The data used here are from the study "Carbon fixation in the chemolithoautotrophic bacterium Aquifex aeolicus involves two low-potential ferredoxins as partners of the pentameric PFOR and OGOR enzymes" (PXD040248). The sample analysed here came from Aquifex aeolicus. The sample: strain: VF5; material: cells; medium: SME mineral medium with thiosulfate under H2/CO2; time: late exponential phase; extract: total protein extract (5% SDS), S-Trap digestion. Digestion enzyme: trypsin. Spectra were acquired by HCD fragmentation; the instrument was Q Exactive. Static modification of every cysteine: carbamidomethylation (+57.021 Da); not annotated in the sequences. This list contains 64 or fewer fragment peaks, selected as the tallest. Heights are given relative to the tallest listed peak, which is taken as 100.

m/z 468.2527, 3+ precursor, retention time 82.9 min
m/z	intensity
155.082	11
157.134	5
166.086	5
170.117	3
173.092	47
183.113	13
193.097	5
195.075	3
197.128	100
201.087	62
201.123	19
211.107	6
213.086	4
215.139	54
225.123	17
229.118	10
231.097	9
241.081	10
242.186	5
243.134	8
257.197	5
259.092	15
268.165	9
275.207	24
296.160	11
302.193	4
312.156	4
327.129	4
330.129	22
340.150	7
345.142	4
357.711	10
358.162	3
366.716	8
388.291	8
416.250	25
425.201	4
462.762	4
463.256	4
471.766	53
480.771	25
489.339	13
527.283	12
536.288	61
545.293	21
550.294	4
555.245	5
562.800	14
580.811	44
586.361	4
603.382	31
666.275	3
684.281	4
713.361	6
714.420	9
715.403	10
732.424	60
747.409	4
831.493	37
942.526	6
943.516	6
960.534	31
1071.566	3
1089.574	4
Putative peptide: ELAEEVENTIKK (almost certain)
Formula: C60H103N15O23; Precursor error: +0.8 ppm; Bonds covered: 9 of 11; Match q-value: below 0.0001; Source protein: DUF302 domain-containing protein (aq_598, O66857); Position in protein: 112-123; Taxon: Aquifex aeolicus
Fragment assignments:
mz,ion
201.087,int AE
536.288,y9-H2O(2+)
732.424,y6
215.139,a2
471.766,y8-H2O(2+)
173.092,int AE-CO
580.811,y10(2+)
831.493,y7
603.382,y5
960.534,y8
416.250,y7(2+)
480.771,y8(2+)
275.207,y2
330.129,int AEE
545.293,y9(2+)
201.123,int EV-CO
225.123,b2-H2O
259.092,int EE
489.339,y4
296.160,b3-H2O
357.711,y6-H2O(2+)
229.118,int EV
241.081,int EE-H2O
715.403,y6-NH3
714.420,y6-H2O
231.097,int EE-CO
388.291,y3
366.716,y6(2+)
243.134,b2
340.150,int EEV-H2O
942.526,y8-H2O
211.107,int EV-H2O
943.516,y8-NH3
242.186,int IK
257.197,y2-H2O
586.361,y5-NH3
425.201,b4-H2O
345.142,int ENT
302.193,y5(2+)
327.129,int ENT-H2O
1089.574,y9
1071.566,y9-H2O
358.162,int EEV